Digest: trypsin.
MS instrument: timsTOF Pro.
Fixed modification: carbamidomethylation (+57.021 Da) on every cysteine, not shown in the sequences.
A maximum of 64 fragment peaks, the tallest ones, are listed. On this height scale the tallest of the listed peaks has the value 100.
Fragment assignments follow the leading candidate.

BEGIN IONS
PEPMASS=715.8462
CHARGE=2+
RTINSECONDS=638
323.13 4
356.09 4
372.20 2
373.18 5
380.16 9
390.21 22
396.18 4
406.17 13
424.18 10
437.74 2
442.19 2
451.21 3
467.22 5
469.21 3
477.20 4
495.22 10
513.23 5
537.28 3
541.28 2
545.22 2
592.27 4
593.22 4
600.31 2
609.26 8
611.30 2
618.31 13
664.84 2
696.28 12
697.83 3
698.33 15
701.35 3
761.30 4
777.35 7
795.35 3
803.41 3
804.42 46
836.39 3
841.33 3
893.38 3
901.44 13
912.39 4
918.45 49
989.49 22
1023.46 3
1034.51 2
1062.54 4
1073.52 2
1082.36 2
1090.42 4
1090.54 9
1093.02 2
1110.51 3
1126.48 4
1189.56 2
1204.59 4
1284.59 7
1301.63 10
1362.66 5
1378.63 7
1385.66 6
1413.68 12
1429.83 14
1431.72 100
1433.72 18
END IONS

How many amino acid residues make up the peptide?
The peptide is 13 residues long.

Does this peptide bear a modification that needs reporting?
Nope.

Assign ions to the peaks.
y(3)	390.21
y(5)	618.31
y(7)	804.42
y(8)	918.45
y(9)	989.49
y(10)	1090.54
y(11)	1204.59
y(12)	1301.63
b(4)	442.19
b(5)	513.23
y(3)-H2O	372.20
y(3)-NH3	373.18
y(5)-H2O	600.31
y(8)-NH3	901.44
y(8)-NH3^2	451.21
y(10)-NH3	1073.52
y(12)-NH3	1284.59
b(3)-H2O	323.13
b(4)-H2O	424.18
b(5)-H2O	495.22
b(6)-H2O	609.26
b(7)-H2O	696.28
b(8)-H2O	795.35
b(10)-H2O	1023.46
b(11)-H2O	1110.51

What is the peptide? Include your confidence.
EPNTANSVDISQR
Confidence: 0.99